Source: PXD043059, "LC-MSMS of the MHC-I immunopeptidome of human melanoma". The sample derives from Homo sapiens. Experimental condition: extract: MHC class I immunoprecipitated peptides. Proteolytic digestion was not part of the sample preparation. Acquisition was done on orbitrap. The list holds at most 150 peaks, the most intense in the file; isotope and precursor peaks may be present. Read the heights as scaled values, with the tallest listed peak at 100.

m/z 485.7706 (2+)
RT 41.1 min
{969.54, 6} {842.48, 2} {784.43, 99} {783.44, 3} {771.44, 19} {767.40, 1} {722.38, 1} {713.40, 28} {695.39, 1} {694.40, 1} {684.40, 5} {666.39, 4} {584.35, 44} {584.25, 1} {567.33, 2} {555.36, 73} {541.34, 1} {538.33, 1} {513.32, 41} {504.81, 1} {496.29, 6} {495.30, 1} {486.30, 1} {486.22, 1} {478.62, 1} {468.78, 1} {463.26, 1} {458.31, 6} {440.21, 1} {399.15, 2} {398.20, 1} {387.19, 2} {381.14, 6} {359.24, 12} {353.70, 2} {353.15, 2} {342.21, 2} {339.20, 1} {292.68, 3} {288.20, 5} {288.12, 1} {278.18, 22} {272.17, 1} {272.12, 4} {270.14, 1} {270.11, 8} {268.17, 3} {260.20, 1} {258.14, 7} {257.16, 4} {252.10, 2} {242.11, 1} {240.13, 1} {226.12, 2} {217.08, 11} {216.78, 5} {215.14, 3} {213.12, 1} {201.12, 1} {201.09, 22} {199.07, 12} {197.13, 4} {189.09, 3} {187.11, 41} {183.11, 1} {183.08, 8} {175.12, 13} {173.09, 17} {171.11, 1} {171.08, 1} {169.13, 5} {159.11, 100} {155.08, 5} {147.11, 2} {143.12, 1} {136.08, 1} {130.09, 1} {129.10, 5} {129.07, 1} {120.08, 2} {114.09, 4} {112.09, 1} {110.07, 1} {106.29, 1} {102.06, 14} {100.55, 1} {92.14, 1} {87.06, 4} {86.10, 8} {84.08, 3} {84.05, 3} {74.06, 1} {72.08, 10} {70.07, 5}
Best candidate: SVAEAPQLR
Assignment confidence: almost certain
Monoisotopic mass: 969.5243 Da | Error: +2.4 ppm | Intensity explained: 58% | Bonds covered: 6 of 8 | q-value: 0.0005 | Protein: KN motif and ankyrin repeat domain-containing protein 2 (KANK2, Q63ZY3) | Species: Homo sapiens | Measured neutral mass: 969.527 Da | Order not shown by the fragments: S1-V2, P6-Q7
Peak annotations: {"70.07": "imm. P", "72.08": "imm. V", "84.05": "imm. E-H2O", "86.10": "imm. L/I", "102.06": "imm. E", "112.09": "imm. R-NH3", "143.12": "internal-VA-CO", "159.11": "a(2)", "171.11": "internal-VA", "175.12": "y(1)", "187.11": "b(2)", "226.12": "internal-PQ", "240.13": "b(3)-H2O", "257.16": "y(4) 2+", "258.14": "b(3)", "272.12": "internal-AEA", "288.20": "y(2)", "292.68": "y(5) 2+", "339.20": "internal-PQL", "387.19": "b(4)", "440.21": "b(5)-H2O", "496.29": "y(4)-NH3", "513.32": "y(4)", "567.33": "y(5)-NH3", "584.35": "y(5)", "695.39": "y(6)-H2O", "713.40": "y(6)", "767.40": "y(7)-NH3", "784.43": "y(7)"}
Another precursor seems to contribute: EASEPVALR/2 at m/z 486.26, with b(2) 201.09, b(3) 288.12, y(3) 359.24, y(4) 458.31, y(5) 555.36, y(6) 684.40, y(7) 771.44, y(8) 842.48